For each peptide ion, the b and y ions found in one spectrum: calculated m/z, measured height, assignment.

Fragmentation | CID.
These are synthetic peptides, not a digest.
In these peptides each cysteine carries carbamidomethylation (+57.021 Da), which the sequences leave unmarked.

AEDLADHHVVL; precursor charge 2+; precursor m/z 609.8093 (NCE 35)
```
m/z=201.087; y=2; label=b2
m/z=231.170; y=5; label=y2
m/z=316.114; y=5; label=b3
m/z=330.239; y=1; label=y3
m/z=360.195; y=1; label=y6^2
m/z=395.714; y=1; label=y7^2
m/z=429.198; y=1; label=b4
m/z=445.194; y=10; label=b8^2
m/z=452.256; y=2; label=y8^2
m/z=467.298; y=1; label=y4
m/z=494.728; y=57; label=b9^2
m/z=500.235; y=2; label=b5
m/z=509.769; y=11; label=y9^2
m/z=544.262; y=100; label=b10^2
m/z=574.291; y=1; label=y10^2
m/z=604.357; y=1; label=y5
m/z=615.262; y=1; label=b6
m/z=719.383; y=4; label=y6
m/z=752.321; y=1; label=b7
m/z=790.421; y=6; label=y7
m/z=889.380; y=16; label=b8
m/z=903.505; y=2; label=y8
m/z=988.448; y=20; label=b9
m/z=1018.532; y=3; label=y9
m/z=1087.517; y=1; label=b10
m/z=1147.574; y=1; label=y10
```

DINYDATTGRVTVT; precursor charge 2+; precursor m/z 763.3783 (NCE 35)
```
m/z=219.134; y=1; label=y2
m/z=229.118; y=1; label=b2
m/z=320.182; y=3; label=y3
m/z=343.161; y=4; label=b3
m/z=367.214; y=1; label=y7^2
m/z=419.250; y=6; label=y4
m/z=453.256; y=1; label=y9^2
m/z=506.225; y=5; label=b4
m/z=554.257; y=5; label=b10^2
m/z=575.351; y=5; label=y5
m/z=592.301; y=1; label=y11^2
m/z=603.791; y=6; label=b11^2
m/z=621.251; y=4; label=b5
m/z=632.373; y=15; label=y6
m/z=649.323; y=5; label=y12^2
m/z=654.315; y=37; label=b12^2
m/z=692.289; y=5; label=b6
m/z=703.849; y=100; label=b13^2
m/z=733.420; y=10; label=y7
m/z=793.336; y=4; label=b7
m/z=834.468; y=10; label=y8
m/z=894.384; y=4; label=b8
m/z=905.505; y=6; label=y9
m/z=951.405; y=3; label=b9
m/z=1020.532; y=10; label=y10
m/z=1107.506; y=20; label=b10
m/z=1183.595; y=3; label=y11
m/z=1206.575; y=24; label=b11
m/z=1297.638; y=2; label=y12
m/z=1307.623; y=20; label=b12
m/z=1406.691; y=1; label=b13
```

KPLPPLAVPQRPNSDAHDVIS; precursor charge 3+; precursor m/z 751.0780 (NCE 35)
```
m/z=219.134; y=1; label=y2
m/z=226.155; y=2; label=b2
m/z=318.202; y=1; label=y3
m/z=321.166; y=20; label=y6^2
m/z=339.239; y=9; label=b3
m/z=359.237; y=1; label=b7^2
m/z=408.771; y=1; label=b8^2
m/z=422.196; y=1; label=y8^2
m/z=433.229; y=1; label=y4
m/z=436.292; y=2; label=b4
m/z=457.297; y=1; label=b9^2
m/z=479.217; y=1; label=y9^2
m/z=521.326; y=2; label=b10^2
m/z=527.744; y=1; label=y10^2
m/z=570.288; y=4; label=y5
m/z=599.377; y=5; label=b11^2
m/z=605.794; y=2; label=y11^2
m/z=641.325; y=13; label=y6
m/z=646.429; y=90; label=b6
m/z=647.903; y=3; label=b12^2
m/z=717.466; y=10; label=b7
m/z=718.350; y=11; label=y13^2
m/z=756.352; y=1; label=y7
m/z=767.884; y=4; label=y14^2
m/z=803.403; y=1; label=y15^2
m/z=816.534; y=7; label=b8
m/z=843.384; y=1; label=y8
m/z=908.471; y=6; label=y17^2
m/z=910.002; y=13; label=b17^2
m/z=913.587; y=1; label=b9
m/z=957.427; y=100; label=y9
m/z=967.516; y=24; label=b18^2
m/z=1041.646; y=1; label=b10
m/z=1054.480; y=4; label=y10
m/z=1073.592; y=1; label=b20^2
m/z=1294.799; y=1; label=b12
m/z=1338.640; y=1; label=y12
m/z=1435.692; y=3; label=y13
m/z=1605.798; y=1; label=y15
m/z=1610.901; y=1; label=b15
```

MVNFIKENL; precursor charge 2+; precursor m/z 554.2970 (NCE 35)
```
m/z=231.116; y=41; label=b2
m/z=246.145; y=4; label=y2
m/z=252.145; y=1; label=y4^2
m/z=345.159; y=19; label=b3
m/z=367.207; y=1; label=b6^2
m/z=375.187; y=8; label=y3
m/z=382.221; y=1; label=y6^2
m/z=439.243; y=32; label=y7^2
m/z=488.750; y=38; label=b8^2
m/z=488.777; y=38; label=y8^2
m/z=492.228; y=27; label=b4
m/z=503.282; y=31; label=y4
m/z=605.312; y=37; label=b5
m/z=616.366; y=48; label=y5
m/z=733.407; y=2; label=b6
m/z=763.435; y=30; label=y6
m/z=862.449; y=10; label=b7
m/z=877.478; y=100; label=y7
m/z=976.492; y=16; label=b8
m/z=976.546; y=16; label=y8
```